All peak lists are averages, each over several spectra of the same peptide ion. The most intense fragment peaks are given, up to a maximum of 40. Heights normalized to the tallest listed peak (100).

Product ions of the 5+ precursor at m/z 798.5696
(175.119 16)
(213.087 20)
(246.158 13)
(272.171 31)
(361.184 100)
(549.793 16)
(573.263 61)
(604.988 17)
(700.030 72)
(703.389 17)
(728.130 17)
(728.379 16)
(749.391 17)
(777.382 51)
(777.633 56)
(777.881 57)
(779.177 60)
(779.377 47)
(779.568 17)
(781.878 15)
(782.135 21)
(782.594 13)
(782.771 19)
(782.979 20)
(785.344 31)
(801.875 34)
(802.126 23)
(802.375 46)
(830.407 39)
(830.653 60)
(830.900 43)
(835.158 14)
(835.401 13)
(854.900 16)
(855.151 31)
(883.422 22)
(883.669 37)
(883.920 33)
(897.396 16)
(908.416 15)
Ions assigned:
- y1 +R, 175.119
- y7, 830.407
- y16+++, 604.988
- y19+++ +PST, 700.030
- b1 +(itraq4)-T, 246.158
- b2 +D, 361.184
- b4 +PD, 573.263
- b6 +PD, 785.344
- b16-H3PO4++, 897.396
Interpretation: (itraq4)-TDPDPDPMSGGPRPC(cam)S(ph)PSTPQPRPGRPPPETEAQR
Reliability: 35%
Other contenders: (itraq4)-TDPDPDPMS(ph)GGPRPC(cam)SPSTPQPRPGRPPPETEAQR 15%; (itraq4)-TDPDPDPMSGGPRPC(cam)SPST(ph)PQPRPGRPPPETEAQR 5%; (itraq4)-TDPDPDPMSGGPRPC(cam)SPS(ph)TPQPRPGRPPPETEAQR 5%

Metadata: Origin (species): Mus musculus. Which fragmentation method? HCD.